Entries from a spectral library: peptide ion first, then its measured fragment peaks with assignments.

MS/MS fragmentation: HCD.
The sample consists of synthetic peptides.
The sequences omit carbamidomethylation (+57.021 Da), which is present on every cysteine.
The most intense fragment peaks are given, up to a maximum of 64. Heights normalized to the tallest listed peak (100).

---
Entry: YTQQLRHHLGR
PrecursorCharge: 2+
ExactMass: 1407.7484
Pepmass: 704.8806
m_z: [101.07, 110.07, 113.07, 115.09, 129.10, 136.07, 140.80, 146.70, 157.11, 160.11, 168.73, 175.12, 198.91, 232.14, 237.12, 262.14, 345.23, 426.99, 427.42, 439.46, 482.28, 507.72, 518.77, 519.27, 619.34, 620.33, 652.37, 674.86, 682.87, 695.88, 696.37, 723.06, 758.41, 774.12, 790.42, 862.96, 927.48, 999.57, 1056.89, 1064.55, 1127.61, 1209.04, 1224.78, 1234.65, 1244.69, 1252.68, 1303.65]
RelativeIntensity: [27.9, 36.8, 8.9, 8.4, 47.4, 45.0, 7.9, 14.1, 19.6, 9.1, 17.4, 82.3, 12.0, 50.5, 18.8, 16.9, 20.1, 17.4, 14.7, 17.0, 39.7, 15.8, 44.4, 20.0, 65.3, 17.2, 17.2, 21.9, 49.4, 23.8, 100.0, 19.2, 18.6, 17.3, 34.8, 17.5, 36.4, 35.5, 17.1, 20.4, 22.5, 18.1, 17.1, 20.9, 17.4, 43.4, 16.7]
annotation: ["Imm-Q", "Imm-H", null, null, null, "Imm-Y", null, null, "y1-H2O", null, null, "y1", null, "y2", "a2", null, "y3", null, null, null, "y4", null, null, null, "y5", null, null, null, null, "prec-H2O++", "prec-NH3++", null, "y6-NH3", null, "b6", null, "b7", "y8-NH3", null, "b8", "y9-NH3", null, null, "b10", null, null, null]
P(correct): 0.99

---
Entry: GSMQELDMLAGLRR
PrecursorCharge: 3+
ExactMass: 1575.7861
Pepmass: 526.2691
m_z: [112.09, 117.07, 120.08, 129.10, 143.08, 145.06, 149.07, 159.09, 175.12, 182.09, 191.09, 197.13, 212.10, 215.14, 217.14, 219.08, 225.12, 229.12, 230.10, 230.12, 240.10, 241.09, 243.08, 244.17, 247.07, 258.09, 258.11, 260.11, 286.68, 293.13, 340.15, 343.23, 354.17, 358.16, 360.16, 389.15, 395.19, 408.75, 428.57, 466.26, 466.57, 468.21, 469.19, 484.30, 501.33, 512.33, 522.80, 555.34, 572.36, 578.32, 587.32, 633.34, 633.84, 642.35, 642.84, 651.35, 660.39, 668.42, 685.45, 699.36, 716.87, 799.46, 816.49, 914.49]
RelativeIntensity: [5.0, 9.1, 4.8, 6.4, 10.4, 8.2, 9.8, 6.0, 32.0, 3.3, 7.9, 4.3, 2.9, 11.7, 5.3, 5.1, 3.0, 5.7, 4.2, 3.2, 4.2, 3.5, 3.7, 3.1, 3.4, 9.6, 4.0, 13.0, 4.7, 3.7, 5.2, 7.8, 3.0, 5.5, 4.2, 3.7, 3.3, 100.0, 12.2, 30.9, 3.5, 5.1, 12.1, 13.9, 6.4, 3.5, 52.1, 24.3, 11.3, 17.4, 74.0, 3.6, 11.7, 20.9, 75.3, 48.1, 3.4, 12.2, 4.3, 5.0, 17.0, 5.9, 4.6, 7.8]
annotation: ["Imm-R-NH3", "a2", null, null, null, "b2", null, null, "y1", null, "int. SM-CO", null, null, null, null, "int. SM", null, "int. LD", null, null, null, null, null, null, "int. DM", "b3-H2O", null, "int. MQ", "y5++", null, "int. ELD-H2O", "y6++", null, "int. ELD", "int. LDM", "int. MQE", null, "y7++", null, "y8++", null, null, null, "y4-NH3", "y4", null, "y9++", "y5-NH3", "y5", "y10-H2O++", "y10++", null, null, "y11-H2O++", "y11-NH3++", "y11++", null, "y6-NH3", "y6", null, "y12++", "y7-NH3", "y7", "y8-NH3"]
P(correct): 0.99

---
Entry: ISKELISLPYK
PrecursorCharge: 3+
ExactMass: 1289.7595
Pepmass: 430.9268
m_z: [129.10, 130.09, 136.08, 147.11, 171.11, 173.13, 197.16, 198.12, 201.12, 204.12, 211.14, 215.14, 216.13, 233.13, 240.13, 243.13, 261.12, 272.18, 279.13, 286.14, 292.16, 298.18, 306.21, 310.18, 311.17, 320.21, 327.17, 328.72, 345.18, 353.22, 356.22, 371.23, 389.22, 399.22, 407.23, 413.24, 425.24, 440.25, 443.25, 456.32, 458.26, 468.24, 486.26, 510.25, 520.31, 526.32, 535.33, 543.35, 545.29, 545.83, 553.33, 571.34, 589.34, 607.34, 623.34, 640.37, 658.38, 684.43, 720.43, 753.45, 771.46, 833.51, 944.55, 962.55]
RelativeIntensity: [30.5, 5.1, 2.0, 15.1, 1.6, 12.0, 1.5, 3.1, 6.2, 6.1, 1.5, 1.4, 12.8, 23.4, 2.1, 3.2, 18.2, 7.6, 3.1, 2.1, 2.9, 2.4, 12.2, 20.2, 2.0, 2.1, 3.7, 10.2, 7.6, 1.6, 2.2, 3.6, 4.8, 3.1, 100.0, 2.3, 2.8, 6.0, 2.2, 1.5, 17.0, 1.9, 2.1, 2.5, 8.5, 5.7, 1.7, 14.0, 2.4, 2.7, 6.0, 18.4, 4.4, 31.1, 1.9, 3.9, 5.9, 2.5, 8.0, 2.9, 4.3, 6.9, 1.5, 10.1]
annotation: ["y1-H2O", "y1-NH3", "Imm-Y", "y1", null, "a2", null, "int. SK-H2O", "b2", "y3++", "int. LP", "int. EL-CO", "int. SK", "int. PY-CO", null, "int. EL", "int. PY", null, null, null, "y2-H2O", "int. SLP", null, "y2", null, null, "int. SKE-H2O", null, "int. SKE", "int. KEL-H2O", "int. ELI", "int. KEL", "y3-H2O", null, "y3", null, null, "b4-H2O", "int. ELIS", null, "b4", null, null, null, "y4", null, null, "a5", null, "y9++", "b5-H2O", "b5", "y10++", "y5", null, null, null, "b6", "y6", "b7-H2O", "b7", "y7", "y8-H2O", "y8"]
P(correct): 0.99

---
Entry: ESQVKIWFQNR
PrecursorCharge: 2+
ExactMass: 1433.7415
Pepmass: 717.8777
m_z: [101.07, 102.05, 110.07, 112.09, 120.08, 129.07, 129.10, 136.07, 158.09, 171.08, 175.12, 181.06, 182.13, 183.11, 189.09, 197.16, 198.09, 199.07, 200.14, 210.12, 216.10, 217.08, 228.17, 272.13, 276.13, 289.16, 292.09, 300.17, 309.12, 315.17, 327.13, 334.15, 345.14, 382.18, 383.17, 392.12, 398.20, 400.19, 417.22, 426.20, 444.21, 447.24, 462.21, 496.28, 530.24, 547.26, 564.29, 596.32, 600.83, 667.37, 685.39, 686.37, 700.36, 709.36, 733.34, 750.37, 835.45, 846.43, 863.45, 974.52, 991.55, 1014.60, 1073.57, 1090.62]
RelativeIntensity: [37.8, 3.3, 3.7, 2.6, 5.6, 4.5, 44.8, 2.5, 3.8, 4.2, 20.3, 6.0, 2.9, 5.0, 2.9, 3.6, 5.4, 7.7, 5.4, 3.0, 15.3, 2.8, 10.3, 5.9, 4.3, 5.6, 2.5, 5.7, 25.2, 2.6, 50.1, 2.5, 24.5, 3.0, 3.0, 4.5, 4.7, 6.5, 9.8, 5.7, 6.7, 2.5, 3.3, 5.1, 3.0, 4.5, 30.7, 4.4, 3.3, 7.3, 6.0, 3.0, 2.9, 3.6, 6.4, 100.0, 2.8, 4.1, 81.1, 7.6, 66.4, 2.9, 2.7, 21.2]
annotation: ["Imm-Q", "a1", null, "Imm-R-NH3", "Imm-F", null, null, null, "y1-NH3", null, "y1", null, null, null, "a2", null, "int. SQ-H2O", "b2-H2O", null, null, "int. SQ", "b2", "int. VK", "y2-NH3", "int. FQ", "y2", null, "int. IW", null, "int. SQV", "b3-H2O", "int. WF", "b3", null, null, null, null, "y3-NH3", "y3", "b4-H2O", "b4", "int. IWF", "int. WFQ", "y7++", null, "y4-NH3", "y4", null, null, "b6-H2O", "b6", null, null, "prec-NH3++", "y5-NH3", "y5", null, "y6-NH3", "y6", "y7-NH3", "y7", null, null, "y8"]
P(correct): 0.99